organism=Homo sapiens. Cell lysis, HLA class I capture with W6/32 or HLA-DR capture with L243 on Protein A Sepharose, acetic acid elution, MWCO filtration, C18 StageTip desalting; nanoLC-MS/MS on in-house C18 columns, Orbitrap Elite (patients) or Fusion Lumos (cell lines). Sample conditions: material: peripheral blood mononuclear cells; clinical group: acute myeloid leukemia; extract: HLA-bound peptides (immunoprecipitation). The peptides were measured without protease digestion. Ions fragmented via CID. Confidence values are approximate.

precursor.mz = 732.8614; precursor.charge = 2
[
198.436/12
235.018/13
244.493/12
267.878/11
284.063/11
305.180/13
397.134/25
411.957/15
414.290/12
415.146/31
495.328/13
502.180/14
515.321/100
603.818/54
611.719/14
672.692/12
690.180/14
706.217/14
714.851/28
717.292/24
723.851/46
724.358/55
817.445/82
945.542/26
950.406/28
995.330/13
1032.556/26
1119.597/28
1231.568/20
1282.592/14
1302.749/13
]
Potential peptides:
1) [+42.0106]-SESSSKSSQPLASK - 99%
Modified residues: acetylation on the N-terminus
Elemental formula: C59H101N17O26
Theoretical neutral mass: 1463.7104 Da
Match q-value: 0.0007
Protein: High mobility group protein HMG-I/HMG-Y (HMGA1, P17096)
Protein positions: 2-15
Precursor neutral mass: 1463.708 Da
Residues whose order the peaks leave open: S1-E2, S7-Q9, P10-L11, S13-K14
Identified fragments:
y5+: 515.321
y8+: 817.445
p-NH3++: 724.358
y12++: 603.818
p-H2O++: 723.851
b4-H2O+: 415.146
y11+: 1119.597
b9+: 950.406
y10+: 1032.556
y9+: 945.542
b7-H2O+: 717.292
b12+: 1231.568
b5-H2O+: 502.180
y3+: 305.180